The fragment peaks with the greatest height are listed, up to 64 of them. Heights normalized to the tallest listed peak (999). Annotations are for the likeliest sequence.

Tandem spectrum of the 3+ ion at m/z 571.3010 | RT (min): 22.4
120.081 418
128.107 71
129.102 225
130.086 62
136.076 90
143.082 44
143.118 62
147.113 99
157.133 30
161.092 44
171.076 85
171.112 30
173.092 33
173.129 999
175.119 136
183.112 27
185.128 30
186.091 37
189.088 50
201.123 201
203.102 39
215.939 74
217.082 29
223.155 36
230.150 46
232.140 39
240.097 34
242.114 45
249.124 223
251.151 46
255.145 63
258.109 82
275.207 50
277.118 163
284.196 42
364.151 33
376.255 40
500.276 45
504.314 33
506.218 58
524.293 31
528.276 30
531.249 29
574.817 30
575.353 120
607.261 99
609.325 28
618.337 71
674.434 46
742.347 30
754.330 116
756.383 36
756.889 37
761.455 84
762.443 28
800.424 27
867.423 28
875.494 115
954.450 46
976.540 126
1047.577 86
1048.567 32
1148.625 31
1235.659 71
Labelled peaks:
- y1, 147.11
- y2, 275.21
- y3, 376.26
- y4, 504.31
- y5, 575.35
- y7, 761.46
- y8, 875.49
- y9, 976.54
- y10, 1047.58
- y10(2+), 524.29
- y11, 1148.63
- y11(2+), 574.82
- y12, 1235.66
- y12(2+), 618.34
- y14(2+), 756.38
- b2, 201.12
- y1-H2O, 129.10
- y1-NH3, 130.09
- y12-H2O(2+), 609.33
- b2-H2O, 183.11
- a2, 173.13
- internal-VA-CO, 143.12
- internal-ST-CO, 161.09
- internal-ST-H2O, 171.08
- internal-VA, 171.11
- internal-TA, 173.09
- internal-ST, 189.09
- internal-ES, 217.08
- internal-TK, 230.15
- internal-FE-CO, 249.12
- internal-FE, 277.12
- internal-FES, 364.15
- imm. F, 120.08
- y14(2+)+i, 756.89
Ranked matches: {"SIFESTATNSVAQTKK": "firm"}
Formula: C73H122N20O27 | Theoretical neutral mass: 1710.8788 Da | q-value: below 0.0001 | Protein: mRNA export protein rae1 (EmuJ_000796200, A0A068Y6G8) | Organism: Echinococcus multilocularis | Residues the ladder does not order: S1-I2, F3-E4, S10-V11

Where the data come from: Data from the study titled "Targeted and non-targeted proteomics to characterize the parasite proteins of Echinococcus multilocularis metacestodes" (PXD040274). Sample from Echinococcus multilocularis. Recorded for this sample: material: metacestode vesicle tissue; method: nanoLC C18, Q Exactive, data-dependent label-free. Digestion of the proteins employed trypsin. Note that fragmentation was by HCD.